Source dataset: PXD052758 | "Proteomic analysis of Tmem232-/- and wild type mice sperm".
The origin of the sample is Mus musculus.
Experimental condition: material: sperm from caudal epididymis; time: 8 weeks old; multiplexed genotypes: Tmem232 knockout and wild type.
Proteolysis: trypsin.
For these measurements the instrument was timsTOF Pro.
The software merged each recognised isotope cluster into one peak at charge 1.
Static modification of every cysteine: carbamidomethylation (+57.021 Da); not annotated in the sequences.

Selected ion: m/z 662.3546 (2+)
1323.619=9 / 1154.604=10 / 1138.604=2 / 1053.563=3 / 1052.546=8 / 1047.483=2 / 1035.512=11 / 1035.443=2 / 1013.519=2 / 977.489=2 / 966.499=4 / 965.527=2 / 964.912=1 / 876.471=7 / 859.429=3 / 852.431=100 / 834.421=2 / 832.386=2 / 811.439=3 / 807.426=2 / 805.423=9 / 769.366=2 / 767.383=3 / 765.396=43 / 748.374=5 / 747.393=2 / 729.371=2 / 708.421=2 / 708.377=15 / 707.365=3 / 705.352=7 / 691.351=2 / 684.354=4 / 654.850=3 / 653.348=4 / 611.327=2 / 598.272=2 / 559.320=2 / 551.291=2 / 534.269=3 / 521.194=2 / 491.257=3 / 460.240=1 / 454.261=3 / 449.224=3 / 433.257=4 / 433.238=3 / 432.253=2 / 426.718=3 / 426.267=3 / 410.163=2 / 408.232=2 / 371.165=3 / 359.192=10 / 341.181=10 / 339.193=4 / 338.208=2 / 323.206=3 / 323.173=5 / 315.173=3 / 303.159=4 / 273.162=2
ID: AVTSISGPGEHLR [high]
PTMs: none | Calculated monoisotopic mass: 1322.6943 Da | Explained intensity: 61% | Source protein: Thrombospondin-3 (Thbs3, Q05895) | Position in protein: 834-846 | Protein's organism: Mus musculus
Marked peaks: b4-H2O 341.181; b4 359.192; y3-NH3 408.232; y8^2 426.718; b5-H2O 454.261; int PGEHL 534.269; y5 611.327; parent-H2O^2 653.348; y6-NH3 691.351; y6 708.377; y7-H2O 747.393; y7-NH3 748.374; y7 765.396; y8-H2O 834.421; y8 852.431; y9 965.527; y10-NH3 1035.512; y10 1052.546